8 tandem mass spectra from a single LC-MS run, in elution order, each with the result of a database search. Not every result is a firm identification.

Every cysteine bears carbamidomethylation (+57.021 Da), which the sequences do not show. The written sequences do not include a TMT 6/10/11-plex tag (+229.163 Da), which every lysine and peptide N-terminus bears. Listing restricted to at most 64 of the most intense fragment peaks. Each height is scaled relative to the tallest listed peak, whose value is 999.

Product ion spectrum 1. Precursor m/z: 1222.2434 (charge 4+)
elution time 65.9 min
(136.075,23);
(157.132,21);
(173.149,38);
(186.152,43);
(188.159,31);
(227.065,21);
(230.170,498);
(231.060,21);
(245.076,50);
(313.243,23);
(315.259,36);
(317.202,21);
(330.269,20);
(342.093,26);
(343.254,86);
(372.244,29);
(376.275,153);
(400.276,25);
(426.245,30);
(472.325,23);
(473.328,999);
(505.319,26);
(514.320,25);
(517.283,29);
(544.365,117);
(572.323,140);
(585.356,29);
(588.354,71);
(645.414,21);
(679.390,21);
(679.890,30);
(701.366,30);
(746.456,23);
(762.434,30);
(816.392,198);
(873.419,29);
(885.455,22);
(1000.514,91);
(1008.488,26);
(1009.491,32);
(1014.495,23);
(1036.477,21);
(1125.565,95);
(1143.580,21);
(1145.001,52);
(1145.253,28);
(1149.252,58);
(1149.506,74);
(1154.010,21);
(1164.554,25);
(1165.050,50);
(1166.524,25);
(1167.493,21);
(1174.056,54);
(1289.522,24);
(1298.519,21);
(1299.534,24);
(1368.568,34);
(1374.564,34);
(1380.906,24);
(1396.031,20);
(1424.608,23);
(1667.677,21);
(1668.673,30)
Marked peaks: 376.275 = y1 +K, 473.328 = y2 +P, 588.354 = y3 +D, 1000.514 = y7, 679.390 = y8²⁺ +K, 343.254 = b1 +L, 400.276 = b2 +G, 572.323 = b4 +GD, 701.366 = b5 +E, 816.392 = b6 +D, 873.419 = b7 +G, 1036.477 = b8 +Y, 1667.677 = b13, 885.455 = y6-H2O, 1008.488 = y14-H3PO4²⁺, 315.259 = a1, 227.065 = int. DE-H2O, 231.060 = int. DD, 245.076 = int. DE, 136.075 = imm. Y, 230.170 = whole tag, 679.890 = y8²⁺ 13C, 1668.673 = b13 13C
ID: LGGDEDGYEEEEDENS(ph)RQS(ph)EDDDS(ph)ETEKPEADDPK 45% or LGGDEDGYEEEEDENS(ph)RQS(ph)EDDDSET(ph)EKPEADDPK 25% or LGGDEDGYEEEEDENS(ph)RQSEDDDS(ph)ET(ph)EKPEADDPK 10% or LGGDEDGYEEEEDENSRQS(ph)EDDDS(ph)ET(ph)EKPEADDPK 5% or other 15%
Neutral mass: 4884.944 Da

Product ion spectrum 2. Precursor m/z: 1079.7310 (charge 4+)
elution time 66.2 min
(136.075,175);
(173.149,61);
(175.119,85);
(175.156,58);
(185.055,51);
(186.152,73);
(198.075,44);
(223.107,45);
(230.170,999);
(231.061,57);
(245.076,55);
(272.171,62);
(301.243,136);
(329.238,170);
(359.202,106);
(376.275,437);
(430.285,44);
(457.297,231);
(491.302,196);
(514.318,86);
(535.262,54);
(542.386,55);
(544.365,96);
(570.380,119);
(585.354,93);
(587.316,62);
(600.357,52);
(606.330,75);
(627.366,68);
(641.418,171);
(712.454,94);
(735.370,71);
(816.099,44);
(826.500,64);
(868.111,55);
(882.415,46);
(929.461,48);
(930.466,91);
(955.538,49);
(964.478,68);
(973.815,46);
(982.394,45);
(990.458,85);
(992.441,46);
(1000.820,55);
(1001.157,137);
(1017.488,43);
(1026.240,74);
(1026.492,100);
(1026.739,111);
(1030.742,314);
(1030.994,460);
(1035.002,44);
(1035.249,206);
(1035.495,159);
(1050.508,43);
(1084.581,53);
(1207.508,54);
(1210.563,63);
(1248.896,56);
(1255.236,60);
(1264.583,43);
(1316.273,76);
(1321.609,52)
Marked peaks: 376.275 = y1 +K, 491.302 = y2 +D, 606.330 = y3 +D, 735.370 = y4 +E, 329.238 = b1 +V, 457.297 = b2 +Q, 570.380 = b3 +I, 641.418 = b4 +A, 712.454 = b5 +A, 826.500 = b6 +N, 955.538 = b7 +E, 1084.581 = b8 +E, 868.111 = b18³⁺, 990.458 = y7-H3PO4, 301.243 = a1, 542.386 = a3, 230.170 = whole tag
ID: VQIAANEETQEREEQMKEGEET(ph)EGS(ph)EEDDK at M+1 50% or VQIAANEET(ph)QEREEQMKEGEETEGS(ph)EEDDK at M+1 35% or VQIAANEET(ph)QEREEQMKEGEET(ph)EGSEEDDK at M+1 5%
Neutral mass: 4314.895 Da (M+1 peak)

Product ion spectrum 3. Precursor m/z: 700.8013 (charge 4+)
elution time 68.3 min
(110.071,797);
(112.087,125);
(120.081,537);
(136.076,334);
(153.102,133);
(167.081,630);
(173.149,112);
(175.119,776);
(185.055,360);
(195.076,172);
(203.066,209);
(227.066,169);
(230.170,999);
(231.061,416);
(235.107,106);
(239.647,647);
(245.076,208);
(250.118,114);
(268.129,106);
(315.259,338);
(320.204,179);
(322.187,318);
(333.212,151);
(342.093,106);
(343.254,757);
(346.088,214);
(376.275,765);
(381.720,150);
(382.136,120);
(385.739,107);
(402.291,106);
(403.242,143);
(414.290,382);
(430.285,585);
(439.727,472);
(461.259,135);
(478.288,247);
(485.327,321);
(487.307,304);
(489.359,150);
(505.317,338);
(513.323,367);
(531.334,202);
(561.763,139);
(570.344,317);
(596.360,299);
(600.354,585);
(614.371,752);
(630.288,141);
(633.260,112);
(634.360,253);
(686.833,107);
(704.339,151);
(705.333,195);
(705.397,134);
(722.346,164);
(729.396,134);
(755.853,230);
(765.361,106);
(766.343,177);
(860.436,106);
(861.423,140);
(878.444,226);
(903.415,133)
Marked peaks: 175.119 = y1 +R, 478.288 = y3 +FR, 239.647 = y3²⁺, 878.444 = y7, 439.727 = y7²⁺, 561.763 = y9²⁺ +ED, 630.288 = y10²⁺ +H, 686.833 = y11²⁺ +L, 343.254 = b1 +L, 430.285 = b2 +S, 531.334 = b3 +T, 461.259 = y3-NH3, 705.333 = y5-NH3, 860.436 = y7-H2O, 861.423 = y7-NH3, 513.323 = b3-H2O, 614.371 = b4-H3PO4, 315.259 = a1, 402.291 = a2, 227.066 = int. ED-H2O, 245.076 = int. ED, 382.136 = int. HED, 110.071 = imm. H, 112.087 = imm. R-NH3, 120.081 = imm. F, 230.170 = whole tag
ID: LSTT(ph)PS(ph)PTS(ph)SLHEDGVEDFRR 30% or LSTT(ph)PS(ph)PTSS(ph)LHEDGVEDFRR 30% or LSTT(ph)PS(ph)PT(ph)SSLHEDGVEDFRR 20% or LSTT(ph)PSPTS(ph)S(ph)LHEDGVEDFRR 5% or other 15%
Neutral mass: 2799.176 Da

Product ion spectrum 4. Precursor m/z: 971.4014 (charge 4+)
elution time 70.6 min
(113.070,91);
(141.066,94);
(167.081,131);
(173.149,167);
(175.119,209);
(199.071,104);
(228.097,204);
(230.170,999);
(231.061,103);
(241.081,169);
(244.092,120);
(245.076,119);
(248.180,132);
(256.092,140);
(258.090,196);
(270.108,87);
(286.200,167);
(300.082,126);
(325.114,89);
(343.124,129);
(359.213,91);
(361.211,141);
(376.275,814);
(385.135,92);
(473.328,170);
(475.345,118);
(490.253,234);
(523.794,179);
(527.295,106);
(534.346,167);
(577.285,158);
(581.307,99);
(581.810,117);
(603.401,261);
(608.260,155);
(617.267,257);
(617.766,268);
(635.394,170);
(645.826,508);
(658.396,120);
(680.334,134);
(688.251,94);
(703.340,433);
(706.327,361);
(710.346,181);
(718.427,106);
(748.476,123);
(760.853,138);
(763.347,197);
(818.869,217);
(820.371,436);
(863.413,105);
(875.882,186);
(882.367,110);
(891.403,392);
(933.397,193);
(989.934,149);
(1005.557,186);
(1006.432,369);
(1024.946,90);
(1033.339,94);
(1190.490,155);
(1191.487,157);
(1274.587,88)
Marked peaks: 376.275 = y1 +K, 534.346 = y3 +GT, 635.394 = y4 +T, 748.476 = y5 +L, 1005.557 = y7 +PC, 1006.432 = y15²⁺, 359.213 = b1 +E, 933.397 = y14-NH3²⁺, 1191.487 = y19-H3PO4²⁺, 710.346 = b8-H3PO4²⁺, 230.170 = whole tag
ID: EET(ph)ESKCDS(ph)EGEEDEEDMEPCLTGTK at M+1 60% or EETES(ph)KCDS(ph)EGEEDEEDMEPCLTGTK at M+1 20% or EET(ph)ES(ph)KCDSEGEEDEEDMEPCLTGTK at M+1 10%
Neutral mass: 3881.576 Da (M+1 peak)

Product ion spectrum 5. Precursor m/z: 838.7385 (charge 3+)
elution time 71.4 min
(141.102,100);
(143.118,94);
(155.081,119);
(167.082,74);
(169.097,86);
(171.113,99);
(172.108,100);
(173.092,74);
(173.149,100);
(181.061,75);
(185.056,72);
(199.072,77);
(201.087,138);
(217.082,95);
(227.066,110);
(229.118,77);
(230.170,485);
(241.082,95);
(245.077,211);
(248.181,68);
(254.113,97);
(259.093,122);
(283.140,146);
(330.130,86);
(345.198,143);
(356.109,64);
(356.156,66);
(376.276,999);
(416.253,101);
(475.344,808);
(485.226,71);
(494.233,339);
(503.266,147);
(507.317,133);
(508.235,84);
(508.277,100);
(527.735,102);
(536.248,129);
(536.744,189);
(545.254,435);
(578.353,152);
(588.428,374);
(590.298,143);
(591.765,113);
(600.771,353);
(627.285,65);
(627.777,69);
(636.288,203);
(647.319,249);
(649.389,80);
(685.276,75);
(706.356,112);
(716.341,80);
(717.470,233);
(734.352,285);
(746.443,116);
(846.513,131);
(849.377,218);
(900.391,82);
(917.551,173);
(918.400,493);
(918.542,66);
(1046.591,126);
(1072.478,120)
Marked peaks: 376.276 = y1 +K, 475.344 = y2 +V, 588.428 = y3 +I, 717.470 = y4 +E, 846.513 = y5 +E, 917.551 = y6 +A, 1046.591 = y7 +E, 345.198 = b1 +N(deam), 716.341 = b6-H3PO4, 918.400 = b8-H3PO4, 1072.478 = b10-H3PO4, 283.140 = int. PGQ, 330.130 = int. EAE, 230.170 = whole tag
ID: N(deam)GT(ph)SGSDSPGQAVEAEEIVK 90%
Intensity explained: 41%; Neutral mass: 2513.194 Da

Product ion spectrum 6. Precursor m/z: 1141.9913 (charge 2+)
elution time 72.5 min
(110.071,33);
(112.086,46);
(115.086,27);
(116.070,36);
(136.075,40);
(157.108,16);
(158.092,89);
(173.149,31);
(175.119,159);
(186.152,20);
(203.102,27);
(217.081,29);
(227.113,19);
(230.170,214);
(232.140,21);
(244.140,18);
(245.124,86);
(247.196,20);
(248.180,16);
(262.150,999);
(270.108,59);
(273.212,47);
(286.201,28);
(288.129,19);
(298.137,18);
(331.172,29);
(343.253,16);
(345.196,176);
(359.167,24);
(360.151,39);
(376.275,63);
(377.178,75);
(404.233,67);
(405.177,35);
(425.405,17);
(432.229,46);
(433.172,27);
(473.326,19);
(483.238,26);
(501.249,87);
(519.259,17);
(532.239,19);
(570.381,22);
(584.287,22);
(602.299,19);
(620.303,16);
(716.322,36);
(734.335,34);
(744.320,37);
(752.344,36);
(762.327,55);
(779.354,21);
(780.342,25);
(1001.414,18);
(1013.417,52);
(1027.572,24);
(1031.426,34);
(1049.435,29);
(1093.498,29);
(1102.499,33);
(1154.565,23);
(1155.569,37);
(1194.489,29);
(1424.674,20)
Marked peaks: 175.119 = y1 +R, 262.150 = y2 +S, 377.178 = y3 +N(deam), 345.196 = b1 +D, 432.229 = b2 +S, 519.259 = b3 +S, 620.303 = b4 +T, 780.342 = b5 +C, 1049.435 = b8 +PGD, 1424.674 = b11 +YVL, 157.108 = y1-H2O, 158.092 = y1-NH3, 244.140 = y2-H2O, 245.124 = y2-NH3, 359.167 = y3-H2O, 360.151 = y3-NH3, 501.249 = b3-H2O, 602.299 = b4-H2O, 762.327 = b5-H2O, 1031.426 = b8-H2O, 1194.489 = b9-H2O, 404.233 = a2, 752.344 = a5, 217.081 = int. SE, 270.108 = int. PGD, 433.172 = int. PGDY, 532.239 = int. PGDYV, 112.086 = imm. R-NH3, 136.075 = imm. Y, 230.170 = whole tag
ID: DSSTCPGDYVLS(ph)VSEN(deam)SR 90%
Intensity explained: 73%; Neutral mass: 2281.968 Da

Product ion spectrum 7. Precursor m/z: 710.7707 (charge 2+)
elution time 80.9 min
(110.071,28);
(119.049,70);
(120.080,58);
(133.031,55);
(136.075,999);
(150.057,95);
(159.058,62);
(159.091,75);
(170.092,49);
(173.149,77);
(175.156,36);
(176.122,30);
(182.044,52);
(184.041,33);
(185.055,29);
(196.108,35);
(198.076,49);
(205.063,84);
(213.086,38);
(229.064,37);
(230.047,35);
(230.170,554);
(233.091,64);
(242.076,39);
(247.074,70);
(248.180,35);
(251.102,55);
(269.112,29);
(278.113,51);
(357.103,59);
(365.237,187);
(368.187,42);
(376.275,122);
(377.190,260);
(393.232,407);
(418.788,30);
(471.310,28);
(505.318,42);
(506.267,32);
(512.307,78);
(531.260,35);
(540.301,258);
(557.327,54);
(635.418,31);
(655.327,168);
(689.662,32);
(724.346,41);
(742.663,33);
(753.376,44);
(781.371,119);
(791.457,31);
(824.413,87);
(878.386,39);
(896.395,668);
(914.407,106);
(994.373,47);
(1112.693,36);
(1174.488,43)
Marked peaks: 150.057 = y1 +M, 393.232 = b1 +Y, 540.301 = b2 +F, 655.327 = b3 +D, 994.373 = b6 +S(ph)GD, 247.074 = y2-NH3, 724.346 = b4-H3PO4, 781.371 = b5-H3PO4, 896.395 = b6-H3PO4, 365.237 = a1, 512.307 = a2, 278.113 = int. YN, 120.080 = imm. F, 136.075 = imm. Y, 230.170 = whole tag
ID: YFDS(ph)GDYNM 99%
Intensity explained: 62%; Neutral mass: 1419.527 Da; Cleavage: one end was not made by the enzyme

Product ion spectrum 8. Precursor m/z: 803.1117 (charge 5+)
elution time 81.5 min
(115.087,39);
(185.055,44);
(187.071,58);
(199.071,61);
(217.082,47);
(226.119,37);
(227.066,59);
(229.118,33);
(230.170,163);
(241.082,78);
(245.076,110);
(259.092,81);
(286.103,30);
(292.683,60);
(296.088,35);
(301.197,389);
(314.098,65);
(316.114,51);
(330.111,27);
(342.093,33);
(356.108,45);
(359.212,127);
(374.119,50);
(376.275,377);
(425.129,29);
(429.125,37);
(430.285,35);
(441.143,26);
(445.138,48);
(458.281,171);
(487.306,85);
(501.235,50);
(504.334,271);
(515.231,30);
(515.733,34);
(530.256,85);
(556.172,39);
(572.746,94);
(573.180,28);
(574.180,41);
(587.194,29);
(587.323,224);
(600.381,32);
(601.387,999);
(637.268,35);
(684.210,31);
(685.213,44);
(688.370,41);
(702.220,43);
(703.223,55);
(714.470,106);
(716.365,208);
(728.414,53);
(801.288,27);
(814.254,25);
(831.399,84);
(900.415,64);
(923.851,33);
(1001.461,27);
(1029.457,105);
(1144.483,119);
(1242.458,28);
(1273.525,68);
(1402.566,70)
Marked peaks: 376.275 = y1 +K, 504.334 = y2 +Q, 601.387 = y3 +P, 301.197 = y3²⁺, 714.470 = y4 +I, 359.212 = b1 +E, 458.281 = b2 +V, 587.323 = b3 +E, 716.365 = b4 +E, 831.399 = b5 +D, 1242.458 = b8 +S(ph)ED, 487.306 = y2-NH3, 292.683 = y3-NH3²⁺, 900.415 = b6-H3PO4, 1029.457 = b7-H3PO4, 1144.483 = b8-H3PO4, 1273.525 = b9-H3PO4, 1402.566 = b10-H3PO4, 430.285 = a2, 688.370 = a4, 187.071 = int. GE, 217.082 = int. ED-CO, 226.119 = int. PQ, 227.066 = int. ED-H2O, 229.118 = int. VE, 241.082 = int. EE-H2O, 245.076 = int. ED, 259.092 = int. EE, 316.114 = int. GEE, 356.108 = int. EED-H2O, 374.119 = int. EED, 230.170 = whole tag
ID: EVEEDS(ph)EDEEMS(ph)EDEEDDS(ph)SGEEVVIPQK 35% or EVEEDS(ph)EDEEMS(ph)EDEEDDSS(ph)GEEVVIPQK 35% or EVEEDS(ph)EDEEMSEDEEDDS(ph)S(ph)GEEVVIPQK 30%
Neutral mass: 4010.522 Da

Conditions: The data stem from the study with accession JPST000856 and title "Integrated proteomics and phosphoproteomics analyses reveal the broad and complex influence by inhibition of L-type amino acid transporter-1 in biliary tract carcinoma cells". The biological material was derived from Homo sapiens. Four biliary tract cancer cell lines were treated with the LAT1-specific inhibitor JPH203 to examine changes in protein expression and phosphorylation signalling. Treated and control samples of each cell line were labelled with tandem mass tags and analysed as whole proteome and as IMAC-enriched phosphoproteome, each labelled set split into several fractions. Sample conditions: strain: KKU-055; material: biliary tract cancer cells; extract: IMAC phosphopeptide enrichment. The protease used was trypsin. What were the spectra measured on? Q Exactive.